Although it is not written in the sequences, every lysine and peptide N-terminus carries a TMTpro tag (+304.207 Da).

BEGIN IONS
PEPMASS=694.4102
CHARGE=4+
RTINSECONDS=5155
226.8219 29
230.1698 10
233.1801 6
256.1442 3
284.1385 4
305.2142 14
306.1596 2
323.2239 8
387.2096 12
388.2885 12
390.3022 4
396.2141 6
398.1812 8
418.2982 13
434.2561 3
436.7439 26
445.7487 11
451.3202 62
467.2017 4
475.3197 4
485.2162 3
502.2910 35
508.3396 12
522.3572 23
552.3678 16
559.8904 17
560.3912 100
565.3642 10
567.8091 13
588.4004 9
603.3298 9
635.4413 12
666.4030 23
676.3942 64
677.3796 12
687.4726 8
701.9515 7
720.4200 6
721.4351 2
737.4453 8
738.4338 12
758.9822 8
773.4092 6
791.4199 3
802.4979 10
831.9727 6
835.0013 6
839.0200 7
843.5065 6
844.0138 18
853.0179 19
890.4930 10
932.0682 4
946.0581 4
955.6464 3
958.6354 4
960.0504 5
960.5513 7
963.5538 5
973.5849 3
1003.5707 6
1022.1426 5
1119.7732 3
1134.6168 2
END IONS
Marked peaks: {"y1 +K": 451.3202, "y2 +T": 552.3678, "y4 +AN": 737.4453, "b1 +L": 418.2982, "b2 +G": 475.3197, "b3 +I": 588.4004, "b4 +V": 687.4726, "b5 +K": 1119.7732, "b5++": 560.3912, "b7++ +PW": 701.9515, "b8++ +N": 758.9822, "b9++ +S": 802.4979, "b10++ +T": 853.0179, "b11++ +W": 946.0581, "y4-NH3": 720.4200, "b10-H2O++": 844.0138, "a1": 390.3022, "internal PW-CO": 256.1442, "internal PW": 284.1385, "internal PWN": 398.1812, "internal PWNS": 485.2162, "cleaved tag": 305.2142}
Call: LGIVKPWNSTWFANTK
Certainty: almost certain, 99%
Mods: only the fixed ones; Formula: C113[13C]21H207N25[15N]6O31; Calculated mass: 2773.6101 Da; Cleavages seen: 13 of 15; Order taken from the database: P6-W7, A13-N14

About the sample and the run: Proteins were cut into peptides with trypsin. Measurements were performed with Orbitrap Fusion Lumos as the instrument.